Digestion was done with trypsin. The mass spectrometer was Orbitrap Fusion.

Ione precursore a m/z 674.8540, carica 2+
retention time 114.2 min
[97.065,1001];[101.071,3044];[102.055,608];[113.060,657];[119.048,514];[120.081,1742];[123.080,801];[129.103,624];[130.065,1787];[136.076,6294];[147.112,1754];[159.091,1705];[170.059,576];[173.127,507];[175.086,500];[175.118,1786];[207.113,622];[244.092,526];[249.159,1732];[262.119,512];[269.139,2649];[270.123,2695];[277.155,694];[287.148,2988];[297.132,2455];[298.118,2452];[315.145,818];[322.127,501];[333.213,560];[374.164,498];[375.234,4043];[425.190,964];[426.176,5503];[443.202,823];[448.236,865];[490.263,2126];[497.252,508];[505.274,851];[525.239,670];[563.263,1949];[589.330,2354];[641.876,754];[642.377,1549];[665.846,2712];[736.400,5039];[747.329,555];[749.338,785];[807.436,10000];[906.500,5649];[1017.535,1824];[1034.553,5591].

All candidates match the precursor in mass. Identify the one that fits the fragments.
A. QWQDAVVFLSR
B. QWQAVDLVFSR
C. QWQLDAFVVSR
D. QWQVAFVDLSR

Selected: D, QWQVAFVDLSR. Series b and y, matched ions: 6 for A, 6 for B, 5 for C and 10 for D.

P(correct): 99%
Ion assignments: 175.118: y1 +R, 375.234: y3 +LS, 490.263: y4 +D, 589.330: y5 +V, 736.400: y6 +F, 807.436: y7 +A, 906.500: y8 +V, 1034.553: y9 +Q, 315.145: b2 +QW, 443.202: b3 +Q, 1017.535: y9-NH3, 297.132: b2-H2O, 298.118: b2-NH3, 425.190: b3-H2O, 426.176: b3-NH3, 525.239: b4-NH3, 101.071: a1, 287.148: a2, 665.846: precursor-H2O(2+), 120.081: imm F, 159.091: imm W